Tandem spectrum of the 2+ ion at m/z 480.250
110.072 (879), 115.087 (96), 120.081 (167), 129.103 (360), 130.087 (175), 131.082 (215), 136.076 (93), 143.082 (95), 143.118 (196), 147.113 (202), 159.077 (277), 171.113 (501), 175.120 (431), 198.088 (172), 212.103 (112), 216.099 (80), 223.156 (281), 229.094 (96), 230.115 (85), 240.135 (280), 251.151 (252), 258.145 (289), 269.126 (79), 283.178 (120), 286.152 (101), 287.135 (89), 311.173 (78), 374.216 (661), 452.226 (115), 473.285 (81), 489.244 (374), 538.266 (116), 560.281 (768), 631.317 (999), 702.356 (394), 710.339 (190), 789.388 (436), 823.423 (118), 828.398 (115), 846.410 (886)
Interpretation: LGSAAADAQR, 99%
Chemical formula: C38H66N14O15
Calculated mass: 958.4832 Da
Backbone bonds with an ion: 8 of 9
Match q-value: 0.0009
Measured neutral mass: 958.485 Da
Termini: one end was not made by the enzyme
Ion assignments: 631.317 = y6, 846.410 = y9, 560.281 = y5, 374.216 = y3, 171.113 = b2, 789.388 = y8, 175.120 = y1, 702.356 = y7, 489.244 = y4, 258.145 = b3, 240.135 = b3-H2O, 159.077 = internal SA, 131.082 = internal SA-CO, 143.118 = a2, 198.088 = internal GSA-H2O, 828.398 = y9-H2O, 212.103 = internal SAA-H2O, 286.152 = y2-NH3, 115.087 = internal AA-CO, 143.082 = internal AA, 287.135 = internal GSAA, 230.115 = internal SAA, 216.099 = internal GSA, 311.173 = b4-H2O

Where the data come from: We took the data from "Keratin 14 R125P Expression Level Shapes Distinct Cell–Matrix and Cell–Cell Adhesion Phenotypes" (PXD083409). The material is from Homo sapiens. Recorded for this sample: material: integrin adhesion complexes from keratinocytes; time: 72 h culture; extract: DTBP-crosslinked integrin adhesion complex isolation, in-gel trypsin digestion. The sample was digested using trypsin. Measured on Q Exactive HF.